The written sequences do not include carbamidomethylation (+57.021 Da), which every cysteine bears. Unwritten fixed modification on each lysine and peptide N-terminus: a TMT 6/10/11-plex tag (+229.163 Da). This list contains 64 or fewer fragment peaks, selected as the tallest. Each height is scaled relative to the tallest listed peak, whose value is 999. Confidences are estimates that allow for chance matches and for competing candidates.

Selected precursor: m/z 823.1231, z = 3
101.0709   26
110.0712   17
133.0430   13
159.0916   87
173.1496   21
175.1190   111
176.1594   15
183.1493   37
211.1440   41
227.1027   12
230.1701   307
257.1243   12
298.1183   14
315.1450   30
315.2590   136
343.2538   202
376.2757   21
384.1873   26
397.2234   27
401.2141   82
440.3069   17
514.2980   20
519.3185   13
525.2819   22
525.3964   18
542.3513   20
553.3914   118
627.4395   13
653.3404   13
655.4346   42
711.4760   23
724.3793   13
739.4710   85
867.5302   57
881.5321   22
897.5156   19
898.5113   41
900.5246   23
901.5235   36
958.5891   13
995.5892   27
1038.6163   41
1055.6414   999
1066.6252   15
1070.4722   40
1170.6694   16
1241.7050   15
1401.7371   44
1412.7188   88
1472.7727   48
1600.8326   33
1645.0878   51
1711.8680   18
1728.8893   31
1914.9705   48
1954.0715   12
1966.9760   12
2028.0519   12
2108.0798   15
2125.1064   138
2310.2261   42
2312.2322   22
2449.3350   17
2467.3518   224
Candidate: LPLWQQACADPSKIPER
Confidence: 99%
Next best: none
Formula: C105[13C]8H181N27[15N]2O30S | Calculated mass: 2466.3459 Da | Cleavages seen: 14 of 16 | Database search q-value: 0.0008 | Observed mass: 2466.347 Da
Matched peaks: 101.0709: immonium Q, 133.0430: immonium C(cam), 159.0916: immonium W, 175.1190: y1, 183.1493: int. PL-CO, 211.1440: int. PL, 227.1027: int. PE, 230.1701: whole tag, 257.1243: int. QQ, 315.1450: int. WQ, 315.2590: a1, 343.2538: b1, 384.1873: y3-NH3, 397.2234: int. PLW, 401.2141: y3, 440.3069: b2, 514.2980: y4, 519.3185: y7-H2O^2, 525.2819: int. PLWQ, 525.3964: a3, 542.3513: int. PSK, 553.3914: b3, 653.3404: int. PLWQQ, 655.4346: int. PSKI, 711.4760: a4, 724.3793: int. PLWQQA, 739.4710: b4, 867.5302: b5, 881.5321: int. PSKIPE, 958.5891: y6, 995.5892: b6, 1038.6163: y7-NH3, 1055.6414: y7, 1066.6252: b7, 1170.6694: y8, 1241.7050: y9, 1401.7371: y10, 1412.7188: b10, 1472.7727: y11, 1600.8326: y12, 1711.8680: y13-NH3, 1728.8893: y13, 1914.9705: y14, 1954.0715: b13, 2028.0519: y15, 2108.0798: y16-NH3, 2125.1064: y16, 2467.3518: parent

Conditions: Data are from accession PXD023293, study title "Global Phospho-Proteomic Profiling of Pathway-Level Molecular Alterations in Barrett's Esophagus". Origin (species): Homo sapiens. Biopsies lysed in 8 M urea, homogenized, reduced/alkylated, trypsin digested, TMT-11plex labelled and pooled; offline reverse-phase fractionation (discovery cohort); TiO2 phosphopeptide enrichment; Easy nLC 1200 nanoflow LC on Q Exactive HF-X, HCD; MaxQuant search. Sample conditions: material: esophageal biopsy; multiplexed: Barrett's esophagus, paired adjacent normal and non-Barrett's control biopsies. The digestion used trypsin. MS instrument: Q Exactive HF-X. Multiply charged fragments may be listed at their singly charged m/z, since the data were charge-deconvoluted.